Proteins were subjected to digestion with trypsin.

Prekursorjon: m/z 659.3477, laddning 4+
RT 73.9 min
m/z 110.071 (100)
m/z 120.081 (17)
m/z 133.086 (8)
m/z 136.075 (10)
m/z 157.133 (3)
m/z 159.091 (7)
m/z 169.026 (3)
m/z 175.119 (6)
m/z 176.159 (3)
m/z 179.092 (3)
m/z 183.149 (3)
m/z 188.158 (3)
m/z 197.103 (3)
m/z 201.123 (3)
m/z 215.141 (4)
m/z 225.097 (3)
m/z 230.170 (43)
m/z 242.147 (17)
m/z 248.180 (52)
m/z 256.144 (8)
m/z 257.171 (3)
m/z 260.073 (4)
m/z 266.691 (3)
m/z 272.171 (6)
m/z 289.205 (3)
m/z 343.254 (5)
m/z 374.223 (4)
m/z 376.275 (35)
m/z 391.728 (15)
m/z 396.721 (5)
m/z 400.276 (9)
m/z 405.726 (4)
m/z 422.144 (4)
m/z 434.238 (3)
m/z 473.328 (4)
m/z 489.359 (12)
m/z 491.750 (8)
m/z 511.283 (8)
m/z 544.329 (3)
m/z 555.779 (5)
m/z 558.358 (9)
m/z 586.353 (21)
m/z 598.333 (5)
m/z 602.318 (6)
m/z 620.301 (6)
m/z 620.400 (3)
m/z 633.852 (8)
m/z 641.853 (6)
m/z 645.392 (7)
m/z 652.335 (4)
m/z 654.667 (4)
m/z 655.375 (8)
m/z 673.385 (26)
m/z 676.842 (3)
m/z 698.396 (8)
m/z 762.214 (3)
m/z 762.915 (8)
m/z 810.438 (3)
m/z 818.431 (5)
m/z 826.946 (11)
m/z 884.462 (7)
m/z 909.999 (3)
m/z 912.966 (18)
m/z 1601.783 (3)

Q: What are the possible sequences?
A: [TMT6plex]-LGWSHGDQEIFTREEMIK[TMT6plex]
Confidence: very strong

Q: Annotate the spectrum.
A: 376.275 y1, 489.359 y2, 620.400 y3, 641.853 y8 2+, 698.396 y9 2+, 762.915 y10 2+, 826.946 y11 2+, 884.462 y12 2+, 912.966 y13 2+, 654.667 y14 3+, 343.254 b1, 400.276 b2, 586.353 b3, 673.385 b4, 810.438 b5, 405.726 b5 2+, 434.238 b6 2+, 491.750 b7 2+, 555.779 b8 2+, 620.301 b9 2+, 676.842 b10 2+, 818.431 y11-NH3 2+, 655.375 b4-H2O, 396.721 b5-H2O 2+, 558.358 a3, 645.392 a4, 197.103 int(SH-CO), 225.097 int(SH), 110.071 imm H, 120.081 imm F, 159.091 imm W, 230.170 whole tag

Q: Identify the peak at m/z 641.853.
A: The peak at m/z 641.853 belongs to y8 2+, i.e. the last 8 residues (FTREEMIK), charge 2+.

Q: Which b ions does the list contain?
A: b1, b2, b3, b4, b5, b6, b7, b8, b9 and b10.

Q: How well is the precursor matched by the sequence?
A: The error is -2.3 ppm relative to the theoretical m/z of 659.3492.